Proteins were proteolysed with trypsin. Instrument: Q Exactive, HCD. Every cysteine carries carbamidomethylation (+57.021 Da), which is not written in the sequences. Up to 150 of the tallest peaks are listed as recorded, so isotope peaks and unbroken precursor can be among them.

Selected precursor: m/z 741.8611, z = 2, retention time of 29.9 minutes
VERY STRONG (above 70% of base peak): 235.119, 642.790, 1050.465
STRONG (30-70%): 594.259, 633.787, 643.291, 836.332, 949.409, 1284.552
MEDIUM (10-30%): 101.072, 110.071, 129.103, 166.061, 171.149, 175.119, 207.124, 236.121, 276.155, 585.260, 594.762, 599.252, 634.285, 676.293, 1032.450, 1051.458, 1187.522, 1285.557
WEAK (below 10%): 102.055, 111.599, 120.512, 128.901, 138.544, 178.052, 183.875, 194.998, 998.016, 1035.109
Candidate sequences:
#1 VVPHTLCGAGSNDR	0.99
Modified residues: only the fixed ones
Monoisotopic mass: 1481.7045 Da
Precursor mass error: +2.1 ppm
Bond coverage: 7 of 13
Annotated peaks:
m/z 175.119: y1
m/z 676.293: y7
m/z 836.332: y8
m/z 949.409: y9
m/z 1050.465: y10
m/z 1187.522: y11
m/z 594.259: y11²⁺
m/z 1284.552: y12
m/z 642.790: y12²⁺
m/z 1032.450: y10-H2O
m/z 585.260: y11-H2O²⁺
m/z 633.787: y12-H2O²⁺
m/z 171.149: a2
m/z 207.124: int(PH-CO)
m/z 235.119: int(PH)
m/z 110.071: imm(H)
m/z 236.121: int(PH) iso1
m/z 594.762: y11²⁺ iso1
m/z 634.285: y12-H2O²⁺ iso1
m/z 643.291: y12²⁺ iso1
m/z 1285.557: y12 iso1